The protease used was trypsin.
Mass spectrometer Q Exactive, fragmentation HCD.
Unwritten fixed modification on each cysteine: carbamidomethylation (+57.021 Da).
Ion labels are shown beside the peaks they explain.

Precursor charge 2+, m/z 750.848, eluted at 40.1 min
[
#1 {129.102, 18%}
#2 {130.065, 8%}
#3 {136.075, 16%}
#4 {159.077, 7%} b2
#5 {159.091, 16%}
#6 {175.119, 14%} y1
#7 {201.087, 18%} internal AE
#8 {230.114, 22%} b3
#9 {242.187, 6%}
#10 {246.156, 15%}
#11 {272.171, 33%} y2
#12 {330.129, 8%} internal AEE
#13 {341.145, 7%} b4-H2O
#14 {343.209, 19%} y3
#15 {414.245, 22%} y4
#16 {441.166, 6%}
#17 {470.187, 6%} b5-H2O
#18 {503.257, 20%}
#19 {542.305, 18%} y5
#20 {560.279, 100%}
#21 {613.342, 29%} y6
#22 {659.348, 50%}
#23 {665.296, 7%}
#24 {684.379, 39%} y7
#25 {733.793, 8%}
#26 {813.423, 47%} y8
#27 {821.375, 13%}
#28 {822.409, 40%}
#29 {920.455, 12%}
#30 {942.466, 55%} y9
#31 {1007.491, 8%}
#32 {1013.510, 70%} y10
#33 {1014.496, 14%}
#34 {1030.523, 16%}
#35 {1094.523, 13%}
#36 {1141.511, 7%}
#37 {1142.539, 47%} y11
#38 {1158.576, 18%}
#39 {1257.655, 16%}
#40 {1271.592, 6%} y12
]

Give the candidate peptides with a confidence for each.
SAAEEAEEAAQAAPR (prob. 99%)

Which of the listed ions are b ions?
b2 and b3.

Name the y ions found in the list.
y1, y2, y3, y4, y5, y6, y7, y8, y9, y10, y11 and y12.

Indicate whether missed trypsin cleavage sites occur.
Count: 0.

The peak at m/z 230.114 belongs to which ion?
Assignment for m/z 230.114: b3, i.e. the first 3 residues (SAA), charge 1+.